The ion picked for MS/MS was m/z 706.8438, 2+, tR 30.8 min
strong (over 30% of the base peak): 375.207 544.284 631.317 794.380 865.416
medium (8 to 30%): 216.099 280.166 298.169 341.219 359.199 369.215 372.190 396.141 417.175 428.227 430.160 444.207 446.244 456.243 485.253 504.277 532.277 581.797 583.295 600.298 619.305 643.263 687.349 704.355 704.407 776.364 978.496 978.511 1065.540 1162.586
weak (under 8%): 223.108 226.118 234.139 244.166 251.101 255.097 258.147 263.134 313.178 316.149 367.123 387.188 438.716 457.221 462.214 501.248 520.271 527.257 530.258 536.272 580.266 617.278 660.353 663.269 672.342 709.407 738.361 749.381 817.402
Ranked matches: {"YSPSIAYSPSNAR": "99%"}
Modified residues: none | Formula: C62H93N17O21 | Calculated monoisotopic mass: 1411.6732 Da | Bonds covered: 7 of 12 | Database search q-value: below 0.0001 | Order not shown by the fragments: Y1-S2, P9-R13
Peak labels: 544.284 y5, 631.317 y6, 794.380 y7, 865.416 y8, 978.496 y9, 1065.540 y10, 1162.586 y11, 581.797 y11++, 251.101 b2, 619.305 b6, 527.257 y5-NH3, 776.364 y7-H2O, 417.175 b4-H2O, 530.258 b5-H2O, 223.108 a2, 369.215 int(PSIA), 532.277 int(PSIAY)

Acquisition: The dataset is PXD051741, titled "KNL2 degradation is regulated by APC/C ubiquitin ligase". The sample under study is from Arabidopsis thaliana. Conditions of this sample: extract: IgG bead affinity purification, in-gel tryptic digest. Protease used: trypsin. Tandem mass spectra were obtained on maXis.